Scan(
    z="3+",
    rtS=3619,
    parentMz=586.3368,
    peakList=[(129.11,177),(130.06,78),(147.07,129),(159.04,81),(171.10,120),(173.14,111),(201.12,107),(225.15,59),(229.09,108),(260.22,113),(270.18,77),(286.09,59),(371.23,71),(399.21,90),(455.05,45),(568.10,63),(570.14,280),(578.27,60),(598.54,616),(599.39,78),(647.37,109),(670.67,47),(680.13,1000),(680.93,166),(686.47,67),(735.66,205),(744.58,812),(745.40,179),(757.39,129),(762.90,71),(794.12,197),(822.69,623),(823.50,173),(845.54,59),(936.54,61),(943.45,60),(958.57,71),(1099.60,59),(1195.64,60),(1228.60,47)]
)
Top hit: LGVEYGPAAIREAGLLK - 0.99
Formula: C80H133N21O23 | Calculated monoisotopic mass: 1755.9883 Da | Error: +0.1 ppm | Bond coverage: 8 of 16 | Protein's organism: Mus musculus | Observed mass: 1755.989 Da
Assigned peaks:
  147.07 y1
  260.22 y2
  570.14 y11++
  1195.64 y12
  598.54 y12++
  680.13 y13++
  744.58 y14++
  794.12 y15++
  822.69 y16++
  171.10 b2
  270.18 b3
  399.21 b4
  129.11 y1-H2O
  735.66 y14-H2O++
  371.23 a4

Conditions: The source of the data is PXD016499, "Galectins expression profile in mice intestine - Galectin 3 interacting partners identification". The biological material was derived from Mus musculus. Conditions of this sample: strain: C57BL/6; material: jejunum enterocytes. Protein cleavage by trypsin. For these spectra the fragmentation method was HCD. The fragment scans are low resolution (about ±0.5 m/z).